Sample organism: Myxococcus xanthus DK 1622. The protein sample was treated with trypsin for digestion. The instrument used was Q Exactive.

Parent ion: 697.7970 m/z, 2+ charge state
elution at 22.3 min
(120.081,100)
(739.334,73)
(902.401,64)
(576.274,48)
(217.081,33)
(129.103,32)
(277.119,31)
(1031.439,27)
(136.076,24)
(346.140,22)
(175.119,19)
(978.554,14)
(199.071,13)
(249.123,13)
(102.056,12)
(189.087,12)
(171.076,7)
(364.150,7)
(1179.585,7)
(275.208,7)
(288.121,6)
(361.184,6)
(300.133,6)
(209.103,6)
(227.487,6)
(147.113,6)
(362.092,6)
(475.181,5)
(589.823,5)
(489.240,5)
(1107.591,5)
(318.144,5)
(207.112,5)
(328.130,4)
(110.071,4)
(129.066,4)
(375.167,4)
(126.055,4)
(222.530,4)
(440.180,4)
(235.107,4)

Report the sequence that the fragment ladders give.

The precursor is at m/z 697.7970, its charge is 2+, and its neutral mass is 1393.579 Da.

Here is the y series, read from the C-terminus and starting from water plus a proton (19.018):
y1 175.119: +156.101 = R
y? 361.184: +186.065 = a gap that fits W, or A + D, or E + G (order open)
y? 489.240: +128.056 = Q
y? 576.274: +87.034 = S
y? 739.334: +163.060 = Y
y? 902.401: +163.067 = Y
y? 1031.439: +129.038 = E
Between the last y ion and the whole peptide (MH+): 363.15 = a gap, left open

Series: b; read from: N-terminus; start: a proton (1.007):
b2 217.081: +216.074 = a gap that fits D + T, or E + S (order open)
b3 364.150: +147.069 = F

From these steps alone: [216.074 Da]FEYYSQ[186.065 Da]R.

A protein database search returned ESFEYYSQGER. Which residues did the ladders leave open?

ES weighs 216.075, for the gap of 216.074.
GE weighs 186.064, for the gap of 186.065.
Its calculated mass is 1393.579 Da, and the precursor gives 1393.579.

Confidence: 99%
Fragment matches: 175.119 y1, 361.184 y3, 489.240 y4, 576.274 y5, 739.334 y6, 902.401 y7, 1031.439 y8, 217.081 b2, 364.150 b3, 199.071 b2-H2O, 346.140 b3-H2O, 475.181 b4-H2O, 102.056 a1, 189.087 a2, 207.112 int SF-CO, 235.107 int SF, 249.123 int FE-CO, 277.119 int FE, 440.180 int FEY, 120.081 F immonium, 136.076 Y immonium